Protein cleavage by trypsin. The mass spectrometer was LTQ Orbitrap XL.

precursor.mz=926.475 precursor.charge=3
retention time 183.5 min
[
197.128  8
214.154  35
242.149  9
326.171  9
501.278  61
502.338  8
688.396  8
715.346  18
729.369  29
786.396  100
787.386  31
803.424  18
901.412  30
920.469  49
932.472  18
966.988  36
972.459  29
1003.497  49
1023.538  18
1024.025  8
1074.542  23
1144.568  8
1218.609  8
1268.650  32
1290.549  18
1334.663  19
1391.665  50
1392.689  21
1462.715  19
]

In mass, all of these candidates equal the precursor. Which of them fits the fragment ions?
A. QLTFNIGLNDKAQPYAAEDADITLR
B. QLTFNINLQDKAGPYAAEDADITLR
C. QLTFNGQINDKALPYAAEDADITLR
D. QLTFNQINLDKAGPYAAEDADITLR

Answer: D (QLTFNQINLDKAGPYAAEDADITLR). Matches (b and y ions) = 11 for A, 12 for B, 10 for C and 14 for D.

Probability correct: 99%
Fragment annotation:
ion	m/z
a_2	214.154
b_2	242.149
b_3-17	326.171
y_4	502.338
y_6	688.396
b_6-17	715.346
y_7-17	786.396
y_15-17^2+	787.386
y_7	803.424
precursor-18^3+	920.469
y_8	932.472
y_18^2+	966.988
y_9	1003.497
y_19^2+	1023.538
y_10	1074.542
y_21^2+	1144.568
y_23^2+	1268.650
y_12	1334.663
y_13	1391.665
y_14	1462.715